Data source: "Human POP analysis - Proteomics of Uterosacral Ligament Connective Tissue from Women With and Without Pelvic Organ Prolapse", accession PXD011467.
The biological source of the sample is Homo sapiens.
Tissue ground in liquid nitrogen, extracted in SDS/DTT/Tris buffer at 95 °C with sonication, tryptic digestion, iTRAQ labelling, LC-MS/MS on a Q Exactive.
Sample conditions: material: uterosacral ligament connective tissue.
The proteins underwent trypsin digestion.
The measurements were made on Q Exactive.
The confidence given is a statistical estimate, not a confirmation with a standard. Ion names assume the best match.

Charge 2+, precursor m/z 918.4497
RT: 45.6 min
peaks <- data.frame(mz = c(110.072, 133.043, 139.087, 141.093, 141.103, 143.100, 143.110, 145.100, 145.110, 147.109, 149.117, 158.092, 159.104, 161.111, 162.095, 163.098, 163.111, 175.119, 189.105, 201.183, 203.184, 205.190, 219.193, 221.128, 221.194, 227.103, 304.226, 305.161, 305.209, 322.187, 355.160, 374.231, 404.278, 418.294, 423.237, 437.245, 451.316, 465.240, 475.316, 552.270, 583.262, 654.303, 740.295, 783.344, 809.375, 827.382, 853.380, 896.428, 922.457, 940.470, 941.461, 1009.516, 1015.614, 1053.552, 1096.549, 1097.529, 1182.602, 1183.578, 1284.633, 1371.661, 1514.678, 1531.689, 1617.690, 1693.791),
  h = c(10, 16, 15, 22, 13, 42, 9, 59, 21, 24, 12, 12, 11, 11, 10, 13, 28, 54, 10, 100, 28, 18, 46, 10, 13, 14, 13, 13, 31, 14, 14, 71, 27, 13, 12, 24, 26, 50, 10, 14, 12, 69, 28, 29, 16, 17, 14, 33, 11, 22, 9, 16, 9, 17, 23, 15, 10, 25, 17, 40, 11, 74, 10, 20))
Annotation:
| m/z | ion |
|---|---|
| 175.119 | y1 |
| 322.187 | y2 |
| 423.237 | y3 |
| 583.262 | y4 |
| 654.303 | y5 |
| 783.344 | y6 |
| 896.428 | y7 |
| 1009.516 | y8 |
| 1096.549 | y9 |
| 1183.578 | y10 |
| 1284.633 | y11 |
| 1371.661 | y12 |
| 465.240 | b1 |
| 552.270 | b2 |
| 827.382 | b5 |
| 940.470 | b6 |
| 1053.552 | b7 |
| 1182.602 | b8 |
| 158.092 | y1-NH3 |
| 305.161 | y2-NH3 |
| 809.375 | b5-H2O |
| 922.457 | b6-H2O |
| 437.245 | a1 |
| 133.043 | C(cam) immonium |
Candidate: [+304.2054]-C[+57.0215]STSSLLEAC[+57.0215]TFR
Est. probability: 0.99
Modified residues: an iTRAQ 8-plex tag on the N-terminus, carbamidomethylation on C1 and carbamidomethylation on C10
Chemical formula: C69[13C]7H126N21[15N]O26S2
Calculated mass: 1834.8860 Da
Matched intensity: 38%
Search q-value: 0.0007
From protein: Serotransferrin (TF, P02787)
Taxon: Homo sapiens
Residues the ladder does not order: none